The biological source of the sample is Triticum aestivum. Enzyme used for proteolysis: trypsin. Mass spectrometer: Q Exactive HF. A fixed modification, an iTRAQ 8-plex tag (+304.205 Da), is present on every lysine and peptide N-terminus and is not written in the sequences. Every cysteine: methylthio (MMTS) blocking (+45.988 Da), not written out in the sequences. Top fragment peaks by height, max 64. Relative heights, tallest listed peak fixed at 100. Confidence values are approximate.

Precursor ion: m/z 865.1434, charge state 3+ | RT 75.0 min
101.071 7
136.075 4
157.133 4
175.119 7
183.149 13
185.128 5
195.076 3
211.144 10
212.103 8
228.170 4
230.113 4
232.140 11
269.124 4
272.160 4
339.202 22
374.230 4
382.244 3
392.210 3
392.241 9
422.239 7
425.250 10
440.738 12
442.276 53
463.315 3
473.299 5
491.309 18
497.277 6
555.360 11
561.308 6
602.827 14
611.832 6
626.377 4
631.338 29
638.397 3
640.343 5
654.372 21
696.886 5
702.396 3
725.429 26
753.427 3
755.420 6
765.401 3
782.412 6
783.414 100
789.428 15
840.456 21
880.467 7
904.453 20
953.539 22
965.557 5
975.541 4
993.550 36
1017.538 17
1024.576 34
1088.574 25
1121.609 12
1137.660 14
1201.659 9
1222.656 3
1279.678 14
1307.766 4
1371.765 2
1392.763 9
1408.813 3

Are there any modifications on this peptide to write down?
Yes. Modification list: oxidation on M16.

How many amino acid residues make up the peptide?
The peptide is 21 residues long.

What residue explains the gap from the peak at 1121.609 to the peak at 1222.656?
The gap is 101.047, which matches threonine (T), residue mass 101.048.

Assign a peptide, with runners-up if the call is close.
1. SVYEPLQTGLIAIDSM[+15.9949]IPIGR [0.99]

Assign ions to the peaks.
101.071 Imm-Q, 136.075 Imm-Y, 157.133 int IA-CO, 175.119 y1, 183.149 int PL-CO, 185.128 int IA, 211.144 int PL, 212.103 int QT-H2O, 230.113 int QT, 232.140 y2, 272.160 int TGL, 339.202 int PLQ, 392.241 b1, 425.250 y4-NH3, 442.276 y4, 463.315 a2, 473.299 b2-H2O, 491.309 b2, 555.360 y5, 626.377 a3, 638.397 y6-CH4SO, 654.372 b3, 702.396 y6, 725.429 y7-CH4SO, 755.420 a4, 765.401 b4-H2O, 783.414 b4, 789.428 y7, 840.456 y8-CH4SO, 880.467 b5, 904.453 y8, 953.539 y9-CH4SO, 965.557 a6, 975.541 b6-H2O, 993.550 b6, 1017.538 y9, 1024.576 y10-CH4SO, 1088.574 y10, 1121.609 b7, 1137.660 y11-CH4SO, 1201.659 y11, 1222.656 b8, 1279.678 b9, 1307.766 y13-CH4SO, 1371.765 y13, 1392.763 b10, 1408.813 y14-CH4SO